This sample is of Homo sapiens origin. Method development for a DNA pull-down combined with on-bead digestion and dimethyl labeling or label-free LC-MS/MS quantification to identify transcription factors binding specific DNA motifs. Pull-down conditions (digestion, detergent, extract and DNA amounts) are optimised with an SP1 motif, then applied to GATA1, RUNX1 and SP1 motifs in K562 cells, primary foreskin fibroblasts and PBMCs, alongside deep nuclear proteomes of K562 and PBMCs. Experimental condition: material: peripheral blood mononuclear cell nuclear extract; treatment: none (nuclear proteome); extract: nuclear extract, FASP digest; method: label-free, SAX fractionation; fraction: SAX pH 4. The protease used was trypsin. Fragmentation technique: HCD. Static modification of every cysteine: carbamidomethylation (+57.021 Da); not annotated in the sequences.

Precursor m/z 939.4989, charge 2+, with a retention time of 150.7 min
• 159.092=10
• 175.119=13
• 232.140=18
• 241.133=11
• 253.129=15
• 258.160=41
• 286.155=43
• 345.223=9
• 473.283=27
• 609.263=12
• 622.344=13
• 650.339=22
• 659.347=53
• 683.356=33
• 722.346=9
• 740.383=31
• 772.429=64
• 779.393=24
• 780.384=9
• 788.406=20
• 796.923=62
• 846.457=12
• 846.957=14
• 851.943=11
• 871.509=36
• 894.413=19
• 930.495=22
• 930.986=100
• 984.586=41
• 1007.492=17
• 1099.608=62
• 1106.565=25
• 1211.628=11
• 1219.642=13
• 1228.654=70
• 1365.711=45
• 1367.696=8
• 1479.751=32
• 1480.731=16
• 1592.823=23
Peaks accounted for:
175.119: y1 +R
232.140: y2 +G
345.223: y3 +I
473.283: y4 +Q
659.347: y6 +GE
772.429: y7 +L
871.509: y8 +V
984.586: y9 +L
1099.608: y10 +D
1228.654: y11 +E
1365.711: y12 +H
683.356: y12++
1479.751: y13 +N
740.383: y13++
1592.823: y14 +L
796.923: y14++
846.457: y15++ +V
286.155: b2 +WV
650.339: b5 +LNH
779.393: b6 +E
894.413: b7 +D
1007.492: b8 +L
1106.565: b9 +V
1219.642: b10 +L
1211.628: y11-NH3
788.406: y14-NH3++
258.160: a2
622.344: a5
930.495: p-H2O++
930.986: p-NH3++
159.092: imm. W
846.957: y15++ iso1
Interpretation: WVLNHEDLVLGEQIGR
P(correct): 99%
Modified residues: none
Calculated monoisotopic mass: 1876.9795 Da
Mass error: +2.0 ppm
Explained intensity: 92%
Source protein: Tyrosine-protein kinase Fes/Fps (FES, P07332)
Protein's organism: Homo sapiens
Residues the ladder does not order: G11-E12